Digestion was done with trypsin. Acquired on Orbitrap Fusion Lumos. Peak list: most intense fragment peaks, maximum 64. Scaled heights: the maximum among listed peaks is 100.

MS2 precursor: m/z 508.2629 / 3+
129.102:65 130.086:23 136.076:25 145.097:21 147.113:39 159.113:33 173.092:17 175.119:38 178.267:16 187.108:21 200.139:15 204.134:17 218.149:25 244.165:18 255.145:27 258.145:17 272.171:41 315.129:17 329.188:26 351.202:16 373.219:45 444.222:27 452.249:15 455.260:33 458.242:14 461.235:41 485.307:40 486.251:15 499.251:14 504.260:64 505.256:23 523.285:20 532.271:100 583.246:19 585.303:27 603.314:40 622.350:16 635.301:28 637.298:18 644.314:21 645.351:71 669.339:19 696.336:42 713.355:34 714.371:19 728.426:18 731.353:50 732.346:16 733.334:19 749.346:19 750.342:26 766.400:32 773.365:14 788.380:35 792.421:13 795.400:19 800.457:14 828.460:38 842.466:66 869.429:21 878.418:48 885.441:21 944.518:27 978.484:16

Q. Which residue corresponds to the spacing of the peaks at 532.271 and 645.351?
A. The gap amounts to 113.080; the matching residue is leucine or isoleucine (L/I) at residue mass 113.084.

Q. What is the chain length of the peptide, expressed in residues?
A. 14 residues long.

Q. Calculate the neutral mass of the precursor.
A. That works out to 1521.767 Da: (m/z − 1.00728) × 3.

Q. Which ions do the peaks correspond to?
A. 147.113 y1; 218.149 y2; 461.235 y4; 532.271 y5; 645.351 y6; 792.421 y7; 978.484 y9; 731.353 b7; 878.418 b8; 129.102 y1-H2O; 130.086 y1-NH3; 200.139 y2-H2O; 329.188 y3-H2O; 713.355 b7-H2O; 644.314 b12-H2O++; 315.129 internal ANE

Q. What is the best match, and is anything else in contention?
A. TTDKVDAFLANEAK
Confidence: almost certain
Close rivals: none found
Another precursor seems to contribute: KLMETPANMMTPR (3+, m/z 507.25): 175.119 y1; 272.171 y2; 373.219 y3; 504.260 y4; 603.314 b5; 635.301 y5; 885.441 b8